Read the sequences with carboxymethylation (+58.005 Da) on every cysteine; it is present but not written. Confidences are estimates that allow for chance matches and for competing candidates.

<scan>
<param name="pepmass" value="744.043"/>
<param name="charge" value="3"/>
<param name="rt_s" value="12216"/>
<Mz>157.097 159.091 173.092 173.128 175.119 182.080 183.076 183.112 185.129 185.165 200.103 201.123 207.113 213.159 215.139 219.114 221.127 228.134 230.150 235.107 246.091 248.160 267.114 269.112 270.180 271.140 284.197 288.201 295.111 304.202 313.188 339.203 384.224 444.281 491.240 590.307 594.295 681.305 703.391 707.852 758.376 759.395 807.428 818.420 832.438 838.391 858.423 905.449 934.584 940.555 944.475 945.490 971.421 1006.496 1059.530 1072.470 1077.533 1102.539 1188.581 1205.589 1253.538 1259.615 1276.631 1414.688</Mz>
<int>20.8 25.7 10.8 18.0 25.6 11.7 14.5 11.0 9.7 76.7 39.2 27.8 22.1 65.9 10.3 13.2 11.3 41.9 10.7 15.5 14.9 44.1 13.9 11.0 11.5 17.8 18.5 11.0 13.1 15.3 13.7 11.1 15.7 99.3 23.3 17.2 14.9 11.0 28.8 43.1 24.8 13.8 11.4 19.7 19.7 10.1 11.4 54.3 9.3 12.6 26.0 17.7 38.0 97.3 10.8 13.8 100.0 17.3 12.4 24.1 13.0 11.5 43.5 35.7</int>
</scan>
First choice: GVLNMSLTPSQGTHTFDPVTK (high)
Modified residues: none
Elemental formula: C97H156N26O32S
Matched intensity: 24%
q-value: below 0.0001
Peak annotations: y2 = 248.160, y4 = 444.281, y7 = 807.428, y8 = 944.475, y10 = 1102.539, y13 = 1414.688, y13++ = 707.852, y14++ = 758.376, y16++ = 858.423, b2 = 157.097, b3 = 270.180, b4 = 384.224, y2-H2O = 230.150

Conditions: The study covers Callithrix jacchus and Mus musculus. Sample details: health: normal; time: adult; extract: postsynaptic density fraction. Proteins were cut into peptides with trypsin. Precursors were fragmented using HCD; instrument: Q Exactive HF-X.